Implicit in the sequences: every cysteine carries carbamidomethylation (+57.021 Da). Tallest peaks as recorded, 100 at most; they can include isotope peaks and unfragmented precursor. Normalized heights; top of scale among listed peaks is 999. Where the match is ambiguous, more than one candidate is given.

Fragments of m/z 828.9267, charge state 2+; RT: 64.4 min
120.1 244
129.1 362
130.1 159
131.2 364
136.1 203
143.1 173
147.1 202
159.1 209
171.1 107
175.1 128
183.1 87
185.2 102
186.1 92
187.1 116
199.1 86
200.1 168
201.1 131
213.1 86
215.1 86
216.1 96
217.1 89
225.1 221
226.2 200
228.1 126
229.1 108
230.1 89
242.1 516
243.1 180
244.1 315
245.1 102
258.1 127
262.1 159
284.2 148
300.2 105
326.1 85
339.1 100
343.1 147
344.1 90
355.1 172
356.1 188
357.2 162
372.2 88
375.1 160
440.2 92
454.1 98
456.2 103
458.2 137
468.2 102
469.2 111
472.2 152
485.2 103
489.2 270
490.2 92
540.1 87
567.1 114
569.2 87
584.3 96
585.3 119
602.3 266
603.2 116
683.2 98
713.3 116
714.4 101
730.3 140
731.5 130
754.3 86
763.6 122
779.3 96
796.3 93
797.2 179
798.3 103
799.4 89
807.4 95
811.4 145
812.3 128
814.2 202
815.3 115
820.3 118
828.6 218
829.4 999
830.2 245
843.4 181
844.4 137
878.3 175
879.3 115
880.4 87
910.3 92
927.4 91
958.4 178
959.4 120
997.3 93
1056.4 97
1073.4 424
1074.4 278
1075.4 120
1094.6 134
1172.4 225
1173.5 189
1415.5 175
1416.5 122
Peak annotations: 147.1 = y1, 262.1 = y2, 375.1 = y3, 489.2 = y4, 602.3 = y5, 730.3 = y6, 843.4 = y7, 958.4 = y8, 1073.4 = y9, 1172.4 = y10, 1415.5 = y12, 242.1 = b2, 356.1 = b3, 485.2 = b4, 584.3 = b5, 814.2 = b7, 927.4 = b8, 129.1 = y1-H2O, 472.2 = y4-NH3, 585.3 = y5-NH3, 713.3 = y6-NH3, 1056.4 = y9-NH3, 225.1 = b2-NH3, 339.1 = b3-NH3, 468.2 = b4-NH3, 567.1 = b5-NH3, 796.3 = b7-H2O, 910.3 = b8-NH3, 490.2 = y4 isotope, 603.2 = y5 isotope, 815.3 = b7 isotope, 959.4 = y8 isotope, 1074.4 = y9 isotope, 1173.5 = y10 isotope, 1416.5 = y12 isotope
Candidate: LQNEVDDLQLNLDK (confidence 99%)
Mods: none | Molecular formula: C70H117N19O27 | Mass error: +1.3 ppm | Bonds covered: 12 of 13 | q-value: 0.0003 | Measured neutral mass: 1655.839 Da | Order not shown by the fragments: L1-Q2

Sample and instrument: The sample was prepared from Exaiptasia diaphana. Sample conditions: material: host tissue fraction (symbionts removed). Protease used: trypsin. Recorded with HCD fragmentation (instrument: Orbitrap Fusion Lumos). MS2 resolution: low (0.5 m/z tolerance).